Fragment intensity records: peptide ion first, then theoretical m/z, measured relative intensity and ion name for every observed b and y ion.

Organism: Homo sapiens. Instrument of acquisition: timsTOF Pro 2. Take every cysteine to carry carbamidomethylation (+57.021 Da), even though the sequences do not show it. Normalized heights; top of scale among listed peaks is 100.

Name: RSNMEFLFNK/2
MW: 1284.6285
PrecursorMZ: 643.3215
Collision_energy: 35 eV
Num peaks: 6
408.224 51 y3
618.266 82 b5
765.335 34 b6
878.419 100 b7
928.460 74 y7
1025.487 76 b8

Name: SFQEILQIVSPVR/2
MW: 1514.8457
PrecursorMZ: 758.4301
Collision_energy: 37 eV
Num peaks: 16
363.166 36 b3
371.240 32 y3
458.272 47 y4
492.209 36 b4
557.341 49 y5
605.293 27 b5
670.425 28 y6
718.377 5 b6
798.483 100 y7
846.436 11 b7
911.567 57 y8
959.520 17 b8
1024.651 20 y9
1058.588 33 b9
1153.694 22 y10
1281.753 5 y11

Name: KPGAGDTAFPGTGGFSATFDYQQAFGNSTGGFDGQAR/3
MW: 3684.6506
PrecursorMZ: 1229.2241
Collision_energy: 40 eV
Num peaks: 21
246.156 92 y2
431.236 41 y4
546.263 23 y5
698.347 20 b8
807.374 59 y8
845.415 31 b9
908.422 32 y9
941.934 67 b20^2
942.468 59 b10
995.454 62 y10
1023.466 69 b21^2
1087.495 96 b22^2
1109.497 41 y11
1151.524 47 b23^2
1163.012 53 y22^2
1166.518 100 y12
1313.587 68 y13
1384.624 16 y14
1512.683 44 y15
1519.718 37 b17
1628.218 38 b33^2

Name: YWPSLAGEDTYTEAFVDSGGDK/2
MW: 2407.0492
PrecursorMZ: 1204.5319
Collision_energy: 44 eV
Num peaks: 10
376.183 57 y4
578.242 100 y6
647.319 68 b5
718.356 71 b6
824.378 79 y8
895.416 82 y9
1125.506 61 y11
1288.569 92 y12
1384.606 13 b12
1690.708 51 y16

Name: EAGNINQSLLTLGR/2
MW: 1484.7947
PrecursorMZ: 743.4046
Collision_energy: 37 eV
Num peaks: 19
232.140 15 y2
345.224 22 y3
372.151 20 b4
446.272 44 y4
485.235 16 b5
559.356 29 y5
599.278 26 b6
672.440 14 y6
727.337 15 b7
759.472 100 y7
814.369 12 b8
887.531 30 y8
927.453 7 b9
1001.574 52 y9
1040.537 17 b10
1114.658 9 y10
1228.701 10 y11
1254.669 10 b12
1285.722 12 y12

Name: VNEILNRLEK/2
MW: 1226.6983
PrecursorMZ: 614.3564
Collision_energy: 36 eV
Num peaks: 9
214.119 100 b2
343.161 69 b3
389.239 35 y3
659.383 12 y5
772.468 70 y6
885.552 30 y7
1014.594 33 y8
1081.600 17 b9
1128.637 32 y9